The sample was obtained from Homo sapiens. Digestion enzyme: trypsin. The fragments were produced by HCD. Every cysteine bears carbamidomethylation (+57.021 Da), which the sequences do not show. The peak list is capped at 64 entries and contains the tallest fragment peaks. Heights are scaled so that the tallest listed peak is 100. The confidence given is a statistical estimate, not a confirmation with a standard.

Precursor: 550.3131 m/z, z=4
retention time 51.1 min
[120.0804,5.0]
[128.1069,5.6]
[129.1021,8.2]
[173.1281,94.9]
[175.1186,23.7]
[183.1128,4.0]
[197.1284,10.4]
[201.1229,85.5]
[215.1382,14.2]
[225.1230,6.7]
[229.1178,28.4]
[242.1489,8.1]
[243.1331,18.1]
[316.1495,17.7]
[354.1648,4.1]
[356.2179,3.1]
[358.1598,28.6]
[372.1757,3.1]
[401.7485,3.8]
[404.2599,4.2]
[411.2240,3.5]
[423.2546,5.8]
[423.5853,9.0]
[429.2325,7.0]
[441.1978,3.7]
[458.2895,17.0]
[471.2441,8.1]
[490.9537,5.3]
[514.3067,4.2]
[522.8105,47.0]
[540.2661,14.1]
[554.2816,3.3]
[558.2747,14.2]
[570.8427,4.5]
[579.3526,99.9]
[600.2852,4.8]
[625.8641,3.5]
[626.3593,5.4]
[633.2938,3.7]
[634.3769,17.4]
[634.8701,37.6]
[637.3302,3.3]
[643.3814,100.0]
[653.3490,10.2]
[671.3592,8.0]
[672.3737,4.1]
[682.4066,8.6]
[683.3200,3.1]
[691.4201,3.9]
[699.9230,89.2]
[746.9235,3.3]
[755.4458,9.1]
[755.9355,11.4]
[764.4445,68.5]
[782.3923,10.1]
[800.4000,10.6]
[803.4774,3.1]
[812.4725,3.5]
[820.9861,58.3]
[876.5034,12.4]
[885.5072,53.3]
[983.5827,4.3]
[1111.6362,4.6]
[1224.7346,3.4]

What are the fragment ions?
175.1186 is y1+, 404.2599 is y3+, 401.7485 is y6++, 458.2895 is y7++, 522.8105 is y8++, 579.3526 is y9++, 643.3814 is y10++, 699.9230 is y11++, 764.4445 is y12++, 820.9861 is y13++, 885.5072 is y14++, 201.1229 is b2+, 316.1495 is b3+, 429.2325 is b4+, 558.2747 is b5+, 671.3592 is b6+, 800.4000 is b7+, 672.3737 is y5-NH3+, 570.8427 is y9-NH3++, 634.3769 is y10-H2O++, 634.8701 is y10-NH3++, 755.4458 is y12-H2O++, 755.9355 is y12-NH3++, 812.4725 is y13-NH3++, 876.5034 is y14-H2O++, 183.1128 is b2-H2O+, 411.2240 is b4-H2O+, 540.2661 is b5-H2O+, 653.3490 is b6-H2O+, 782.3923 is b7-H2O+, 173.1281 is a2+, 215.1382 is int(LE-CO), 225.1230 is int(LE-H2O), 229.1178 is int(DL), 242.1489 is int(LQ), 243.1331 is int(LE), 354.1648 is int(ELE-H2O), 356.2179 is int(LEL), 358.1598 is int(DLE), 372.1757 is int(ELE), 471.2441 is int(DLEL)

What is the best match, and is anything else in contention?
TVDLELELQIELLRETKR, firm, 99%

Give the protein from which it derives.
Arfaptin-2 (ARFIP2, P53365), residues 121 to 138.